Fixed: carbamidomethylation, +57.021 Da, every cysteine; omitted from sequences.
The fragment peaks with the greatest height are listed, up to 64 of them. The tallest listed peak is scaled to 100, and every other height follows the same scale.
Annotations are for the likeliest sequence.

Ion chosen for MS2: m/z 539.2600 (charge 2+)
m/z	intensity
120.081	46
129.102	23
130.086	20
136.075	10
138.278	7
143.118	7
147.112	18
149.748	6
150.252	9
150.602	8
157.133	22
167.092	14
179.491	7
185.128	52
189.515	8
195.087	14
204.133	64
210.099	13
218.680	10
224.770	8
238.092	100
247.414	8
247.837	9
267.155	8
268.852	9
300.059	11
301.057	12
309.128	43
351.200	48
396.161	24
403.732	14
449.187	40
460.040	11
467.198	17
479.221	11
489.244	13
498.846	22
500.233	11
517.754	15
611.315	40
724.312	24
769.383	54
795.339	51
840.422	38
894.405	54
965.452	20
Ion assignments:
147.112,y1
204.133,y2
351.200,y3
611.315,y5
769.383,y7
840.422,y8
489.244,y9^2+
238.092,b2
309.128,b3
396.161,b4
467.198,b5
129.102,y1-H2O
130.086,y1-NH3
449.187,b5-H2O
210.099,a2
120.081,imm F
136.075,imm Y
Proposed peptide: [Carbamyl]-GHASAPYFGK (confidence 90%)
Theoretical neutral mass: 1076.5039 Da | Precursor error: +1.4 ppm | Protein's organism: Homo sapiens | Measured neutral mass: 1076.505 Da

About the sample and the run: Taxonomy: Homo sapiens. Conditions of this sample: run type: fraction series; strain: HEK293; material: cells; dose: 1 mg peptide; fraction: 06. Proteolysis was carried out with trypsin. Frag. method: HCD.